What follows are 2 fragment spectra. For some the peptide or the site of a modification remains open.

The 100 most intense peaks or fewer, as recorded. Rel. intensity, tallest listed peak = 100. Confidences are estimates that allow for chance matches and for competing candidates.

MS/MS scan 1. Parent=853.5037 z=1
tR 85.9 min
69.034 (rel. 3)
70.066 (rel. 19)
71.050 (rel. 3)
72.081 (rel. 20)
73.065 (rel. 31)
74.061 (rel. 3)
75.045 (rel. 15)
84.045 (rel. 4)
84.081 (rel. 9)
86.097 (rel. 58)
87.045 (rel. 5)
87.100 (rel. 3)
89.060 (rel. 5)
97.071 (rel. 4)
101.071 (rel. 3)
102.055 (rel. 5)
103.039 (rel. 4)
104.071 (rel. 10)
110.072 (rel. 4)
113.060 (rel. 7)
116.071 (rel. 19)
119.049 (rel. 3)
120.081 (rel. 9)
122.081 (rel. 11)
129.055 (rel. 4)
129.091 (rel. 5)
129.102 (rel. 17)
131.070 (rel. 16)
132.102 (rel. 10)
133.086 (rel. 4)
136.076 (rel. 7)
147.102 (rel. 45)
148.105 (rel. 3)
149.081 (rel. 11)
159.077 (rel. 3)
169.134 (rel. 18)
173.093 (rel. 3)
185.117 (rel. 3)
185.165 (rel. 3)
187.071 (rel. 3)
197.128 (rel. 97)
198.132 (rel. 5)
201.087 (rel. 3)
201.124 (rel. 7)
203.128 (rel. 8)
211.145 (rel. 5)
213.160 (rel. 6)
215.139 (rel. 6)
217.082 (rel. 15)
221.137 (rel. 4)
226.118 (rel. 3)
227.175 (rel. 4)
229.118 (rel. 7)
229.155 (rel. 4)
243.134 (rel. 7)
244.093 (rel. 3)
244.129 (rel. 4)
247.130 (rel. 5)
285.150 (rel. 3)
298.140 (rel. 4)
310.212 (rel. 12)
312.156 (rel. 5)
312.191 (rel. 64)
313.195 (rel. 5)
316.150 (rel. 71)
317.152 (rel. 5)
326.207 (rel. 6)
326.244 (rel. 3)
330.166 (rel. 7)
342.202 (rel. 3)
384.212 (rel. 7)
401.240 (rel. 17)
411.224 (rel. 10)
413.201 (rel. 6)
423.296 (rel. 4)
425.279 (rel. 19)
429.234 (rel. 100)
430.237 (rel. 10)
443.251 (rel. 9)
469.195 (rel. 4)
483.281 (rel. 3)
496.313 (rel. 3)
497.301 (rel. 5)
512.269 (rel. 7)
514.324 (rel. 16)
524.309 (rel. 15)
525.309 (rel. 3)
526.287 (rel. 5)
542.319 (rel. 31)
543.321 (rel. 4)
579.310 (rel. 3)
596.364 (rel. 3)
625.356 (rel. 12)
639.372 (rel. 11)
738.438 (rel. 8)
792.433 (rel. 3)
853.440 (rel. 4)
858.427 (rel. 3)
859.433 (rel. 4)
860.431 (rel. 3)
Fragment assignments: 116.071 [y1 +P], 215.139 [y2 +V], 312.191 [y3 +P], 425.279 [y4 +L], 217.082 [b2 +SE], 316.150 [b3 +V], 429.234 [b4 +I], 542.319 [b5 +L], 639.372 [b6 +P], 738.438 [b7 +V], 197.128 [y2-H2O], 411.224 [b4-H2O], 524.309 [b5-H2O], 401.240 [a4], 514.324 [a5], 185.165 [int VI-CO], 201.124 [int EV-CO], 211.145 [int LP], 213.160 [int VI], 227.175 [int IL], 229.118 [int EV], 310.212 [int LPV], 326.244 [int VIL], 342.202 [int EVI], 423.296 [int VILP], 70.066 [imm. P], 72.081 [imm. V], 84.045 [imm. E-H2O], 86.097 [imm. L/I], 102.055 [imm. E], 87.100 [imm. L/I 13C], 198.132 [y2-H2O 13C], 313.195 [y3 13C], 317.152 [b3 13C], 430.237 [b4 13C], 525.309 [b5-H2O 13C], 543.321 [b5 13C]
Putative IDs: {"SEVILPVP": 0.90}
Backbone bonds with an ion: 6 of 7
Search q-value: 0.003
Species: Homo sapiens

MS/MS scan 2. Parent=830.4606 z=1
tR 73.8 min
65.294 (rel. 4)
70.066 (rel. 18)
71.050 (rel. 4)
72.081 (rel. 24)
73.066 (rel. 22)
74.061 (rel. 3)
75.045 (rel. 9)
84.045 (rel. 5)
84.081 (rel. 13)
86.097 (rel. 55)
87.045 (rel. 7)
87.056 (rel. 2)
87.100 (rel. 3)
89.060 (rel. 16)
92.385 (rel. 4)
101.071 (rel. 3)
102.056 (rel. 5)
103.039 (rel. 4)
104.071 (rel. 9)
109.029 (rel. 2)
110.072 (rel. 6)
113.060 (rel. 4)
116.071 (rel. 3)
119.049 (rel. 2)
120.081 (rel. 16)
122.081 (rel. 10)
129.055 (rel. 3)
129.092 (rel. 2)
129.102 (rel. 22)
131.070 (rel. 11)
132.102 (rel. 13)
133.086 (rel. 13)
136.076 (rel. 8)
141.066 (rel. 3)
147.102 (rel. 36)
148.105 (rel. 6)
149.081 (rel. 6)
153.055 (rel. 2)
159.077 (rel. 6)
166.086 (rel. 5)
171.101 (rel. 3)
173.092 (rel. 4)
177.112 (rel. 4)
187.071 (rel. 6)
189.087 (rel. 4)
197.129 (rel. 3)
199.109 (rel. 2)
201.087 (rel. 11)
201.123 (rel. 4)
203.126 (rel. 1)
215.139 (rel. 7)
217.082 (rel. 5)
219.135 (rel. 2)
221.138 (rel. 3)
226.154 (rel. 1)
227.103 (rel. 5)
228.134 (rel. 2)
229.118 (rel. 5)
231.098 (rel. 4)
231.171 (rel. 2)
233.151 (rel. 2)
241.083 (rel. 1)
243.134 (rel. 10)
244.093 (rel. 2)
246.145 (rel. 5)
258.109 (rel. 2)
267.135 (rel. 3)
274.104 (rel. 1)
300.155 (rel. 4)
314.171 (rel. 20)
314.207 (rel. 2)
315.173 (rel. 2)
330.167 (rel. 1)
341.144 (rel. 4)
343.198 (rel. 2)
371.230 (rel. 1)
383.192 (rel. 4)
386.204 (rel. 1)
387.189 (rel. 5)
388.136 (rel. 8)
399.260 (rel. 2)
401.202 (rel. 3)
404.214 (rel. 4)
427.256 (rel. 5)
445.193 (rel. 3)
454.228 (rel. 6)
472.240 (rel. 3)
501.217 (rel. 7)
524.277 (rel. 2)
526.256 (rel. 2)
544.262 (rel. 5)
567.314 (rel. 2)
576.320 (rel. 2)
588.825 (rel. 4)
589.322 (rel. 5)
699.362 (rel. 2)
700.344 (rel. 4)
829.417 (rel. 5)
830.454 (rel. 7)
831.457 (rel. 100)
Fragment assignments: 132.102 [y1 +L], 246.145 [y2 +N], 404.214 [y4 +SA], 201.087 [b2 +AE], 314.171 [b3 +L], 427.256 [b4 +I], 699.362 [b7 +SAN], 228.134 [y2-H2O], 386.204 [y4-H2O], 387.189 [y4-NH3], 567.314 [b6-H2O], 173.092 [a2], 399.260 [a4], 314.207 [int LIS], 84.045 [imm. E-H2O], 86.097 [imm. L/I], 87.056 [imm. N], 102.056 [imm. E], 87.100 [imm. L/I 13C], 315.173 [b3 13C]
Putative IDs: {"AELISANL": 0.80, "AELLSANI": 0.10}
Mass alone cannot separate the I and L versions.

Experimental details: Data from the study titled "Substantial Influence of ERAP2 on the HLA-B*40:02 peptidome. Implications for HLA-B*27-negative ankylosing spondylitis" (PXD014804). Sample: Homo sapiens. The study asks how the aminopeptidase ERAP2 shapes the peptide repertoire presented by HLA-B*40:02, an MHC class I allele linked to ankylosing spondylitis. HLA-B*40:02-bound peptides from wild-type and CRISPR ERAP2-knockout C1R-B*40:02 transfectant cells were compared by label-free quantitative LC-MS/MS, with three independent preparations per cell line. HLA class I peptides immunopurified from 1x10^9 cells with W6/32 antibody, eluted with 1% TFA, 5 kDa filtered; Reprosil C18-Aqua capillary column, 180 min 7-40% acetonitrile gradient, Q Exactive Plus data-dependent MS/MS. Experimental condition: strain: HMy2.C1R transfected with HLA-B*40:02; material: B lymphoblastoid cells; extract: HLA class I-bound peptides (W6/32 immunoaffinity, acid elution). The peptides under study were measured in the absence of a protease digestion step. Fragmentation was done with HCD.